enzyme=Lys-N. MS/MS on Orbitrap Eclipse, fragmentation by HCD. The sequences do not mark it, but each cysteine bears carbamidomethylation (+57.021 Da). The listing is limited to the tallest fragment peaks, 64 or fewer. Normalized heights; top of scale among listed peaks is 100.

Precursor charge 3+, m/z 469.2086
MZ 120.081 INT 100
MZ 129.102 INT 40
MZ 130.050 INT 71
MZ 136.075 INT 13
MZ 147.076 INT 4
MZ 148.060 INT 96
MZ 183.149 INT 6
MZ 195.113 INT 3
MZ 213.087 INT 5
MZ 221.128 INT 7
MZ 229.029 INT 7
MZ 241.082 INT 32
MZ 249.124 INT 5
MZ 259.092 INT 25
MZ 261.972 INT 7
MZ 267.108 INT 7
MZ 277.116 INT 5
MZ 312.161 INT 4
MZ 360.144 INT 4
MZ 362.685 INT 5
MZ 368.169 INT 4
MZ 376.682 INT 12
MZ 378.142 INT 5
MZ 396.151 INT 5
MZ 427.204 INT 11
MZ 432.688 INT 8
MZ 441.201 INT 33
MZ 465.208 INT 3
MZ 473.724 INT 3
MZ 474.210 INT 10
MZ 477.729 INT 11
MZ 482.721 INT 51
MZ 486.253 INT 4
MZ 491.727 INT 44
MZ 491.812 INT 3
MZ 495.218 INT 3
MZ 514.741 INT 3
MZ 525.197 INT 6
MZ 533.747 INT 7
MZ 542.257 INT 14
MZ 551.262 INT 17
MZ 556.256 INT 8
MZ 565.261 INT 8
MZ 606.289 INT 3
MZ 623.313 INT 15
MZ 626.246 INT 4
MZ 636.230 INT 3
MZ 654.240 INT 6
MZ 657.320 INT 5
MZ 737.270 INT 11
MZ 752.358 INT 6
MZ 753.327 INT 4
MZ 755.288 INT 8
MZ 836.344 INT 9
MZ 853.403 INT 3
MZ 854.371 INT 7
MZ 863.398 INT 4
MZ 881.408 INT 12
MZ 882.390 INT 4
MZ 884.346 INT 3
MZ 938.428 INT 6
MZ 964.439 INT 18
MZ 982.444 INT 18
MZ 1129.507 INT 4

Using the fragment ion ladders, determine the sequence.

The uncharged mass of the precursor at m/z 469.2086 (3+) is 1404.604 Da.

The b series is read from the N-terminus and starts from a proton (1.007):
b? 486.253: +485.246 = a gap, left open
b? 623.313: +137.060 = H
b? 752.358: +129.045 = E
b? 881.408: +129.050 = E
b? 982.444: +101.036 = T
b? 1129.507: +147.063 = F
Step from the last b ion to MH+ less water: 258.09 = perhaps E + E

Reading, N- to C-terminus: [485.246]HEETF[258.09] (unresolved stretches are given as masses).

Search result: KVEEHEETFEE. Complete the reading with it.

KVEE accounts for the 485.246 gap (calc. 485.249).
EE accounts for the 258.09 gap (calc. 258.085).
Calculated mass 1404.605 Da; observed 1404.604 Da.

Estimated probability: 0.99
Marked peaks:
- 120.081: immonium F
- 130.050: y1-H2O+
- 148.060: y1+
- 221.128: int(TF-CO)
- 249.124: int(TF)
- 259.092: y2-H2O+
- 267.108: int(EH)
- 277.116: int(FE)
- 312.161: b5++
- 368.169: b6-NH3++
- 376.682: b6++
- 378.142: int(EEH-H2O)
- 396.151: int(EEH)
- 432.688: b7-NH3++
- 441.201: b7++
- 482.721: b8-H2O++
- 486.253: b4+
- 491.727: b8++
- 495.218: int(VEEH)
- 525.197: int(EEHE)
- 556.256: b9-H2O++
- 565.261: b9++
- 606.289: b5-NH3+
- 623.313: b5+
- 752.358: b6+
- 853.403: a7+
- 863.398: b7-H2O+
- 881.408: b7+
- 964.439: b8-H2O+
- 982.444: b8+
- 1129.507: b9+